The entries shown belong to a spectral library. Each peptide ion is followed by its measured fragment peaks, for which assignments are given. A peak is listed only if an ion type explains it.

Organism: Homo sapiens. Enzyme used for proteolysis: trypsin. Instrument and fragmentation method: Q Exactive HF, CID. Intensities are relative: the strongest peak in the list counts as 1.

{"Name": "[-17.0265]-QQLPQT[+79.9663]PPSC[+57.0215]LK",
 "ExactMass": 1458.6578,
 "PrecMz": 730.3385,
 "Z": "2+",
 "peaks": [[129.102,0.034,"y1-H2O"],[130.087,0.027,"y1-NH3"],[147.113,0.048,"y1"],[212.103,0.088,"a2"],[226.117,0.156,"internal PQ"],[240.098,0.169,"b2"],[325.188,0.025,"a3"],[351.186,0.030,"y6 2+"],[353.182,0.045,"b3"],[392.704,0.035,"y7-H3PO4 2+"],[420.227,0.030,"y3"],[505.261,0.103,"y9-H3PO4 2+"],[507.260,0.037,"y4"],[554.249,0.204,"y9 2+"],[604.313,0.169,"y5"],[683.354,0.072,"y6-H2O"],[701.365,1.000,"y6"],[784.403,0.212,"y7-H3PO4"],[993.413,0.025,"y8-NH3"],[1009.512,0.027,"y9-H3PO4"],[1107.482,0.031,"y9"]]}
Probability correct: 99%